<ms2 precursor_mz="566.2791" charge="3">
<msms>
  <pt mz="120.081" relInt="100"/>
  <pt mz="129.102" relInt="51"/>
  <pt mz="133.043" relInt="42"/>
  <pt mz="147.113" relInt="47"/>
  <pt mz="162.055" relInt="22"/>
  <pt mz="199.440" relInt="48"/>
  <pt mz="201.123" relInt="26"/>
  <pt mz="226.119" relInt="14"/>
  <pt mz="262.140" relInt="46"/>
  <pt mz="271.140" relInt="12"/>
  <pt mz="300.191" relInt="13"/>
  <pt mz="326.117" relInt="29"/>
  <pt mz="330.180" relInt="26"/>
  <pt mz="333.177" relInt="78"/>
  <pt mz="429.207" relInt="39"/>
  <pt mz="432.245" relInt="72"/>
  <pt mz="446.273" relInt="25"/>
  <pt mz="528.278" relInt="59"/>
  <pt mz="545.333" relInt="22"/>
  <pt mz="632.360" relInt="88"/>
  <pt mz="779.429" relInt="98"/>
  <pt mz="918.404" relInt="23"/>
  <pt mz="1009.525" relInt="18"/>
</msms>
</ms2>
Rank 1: KENGVC(cam)TEFSLVADK
Probability correct: 99%
Runners-up: none
Modifications: carbamidomethylation on C6 | Molecular formula: C72H117N19O26S | Calculated mass: 1695.8138 Da | Intensity explained: 84% | Bond coverage: 10 of 14 | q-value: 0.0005 | Source protein: Alpha-2u globulin (Obp3, Q63213)
Peaks accounted for: 147.113 = y1; 262.140 = y2; 333.177 = y3; 432.245 = y4; 545.333 = y5; 632.360 = y6; 779.429 = y7; 1009.525 = y9; 429.207 = b4; 528.278 = b5; 918.404 = b8; 129.102 = y1-H2O; 201.123 = int SL; 271.140 = int NGV; 300.191 = int SLV; 120.081 = imm F; 133.043 = imm C(cam)

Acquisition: Species sampled: Rattus norvegicus. Conditions of this sample: method: nanoLC-MS/MS, data-dependent acquisition, label-free. Digestion protease: trypsin.